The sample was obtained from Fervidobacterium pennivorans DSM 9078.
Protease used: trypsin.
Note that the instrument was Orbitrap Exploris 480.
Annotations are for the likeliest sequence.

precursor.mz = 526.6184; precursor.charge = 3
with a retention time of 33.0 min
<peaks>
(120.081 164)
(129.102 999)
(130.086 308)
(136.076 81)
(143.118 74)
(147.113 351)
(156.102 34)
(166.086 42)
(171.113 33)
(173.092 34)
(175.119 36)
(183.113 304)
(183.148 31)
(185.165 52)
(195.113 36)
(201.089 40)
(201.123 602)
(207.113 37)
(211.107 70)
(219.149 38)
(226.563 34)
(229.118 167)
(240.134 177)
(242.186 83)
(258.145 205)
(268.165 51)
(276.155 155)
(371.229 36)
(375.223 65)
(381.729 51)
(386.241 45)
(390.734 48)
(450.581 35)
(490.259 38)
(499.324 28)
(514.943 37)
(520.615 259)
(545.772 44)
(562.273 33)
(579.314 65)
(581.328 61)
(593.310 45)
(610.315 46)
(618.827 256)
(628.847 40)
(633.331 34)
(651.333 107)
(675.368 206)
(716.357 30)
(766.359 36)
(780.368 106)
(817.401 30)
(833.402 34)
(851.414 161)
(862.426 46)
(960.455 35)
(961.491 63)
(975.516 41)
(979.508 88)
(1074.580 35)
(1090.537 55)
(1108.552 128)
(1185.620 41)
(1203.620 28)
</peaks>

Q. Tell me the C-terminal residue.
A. K, that is, lysine.

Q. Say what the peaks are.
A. 147.113 -> y1, 276.155 -> y2, 375.223 -> y3, 651.333 -> y5, 851.414 -> y7, 979.508 -> y8, 490.259 -> y8++, 1108.552 -> y9, 618.827 -> y10++, 675.368 -> y11++, 450.581 -> y11+++, 229.118 -> b2, 1203.620 -> b10, 129.102 -> y1-H2O, 130.086 -> y1-NH3, 258.145 -> y2-H2O, 833.402 -> y7-H2O, 961.491 -> y8-H2O, 1090.537 -> y9-H2O, 545.772 -> y9-H2O++, 610.315 -> y10-NH3++, 211.107 -> b2-H2O, 581.328 -> b5-H2O, 390.734 -> b7-H2O++, 1185.620 -> b10-H2O, 593.310 -> b10-H2O++, 201.123 -> a2, 520.615 -> precursor-H2O+++, 242.186 -> int IK, 371.229 -> int IKE, 386.241 -> int KEK, 499.324 -> int IKEK, 120.081 -> imm. F

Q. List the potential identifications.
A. EVIKEKAEEFVEK [99%]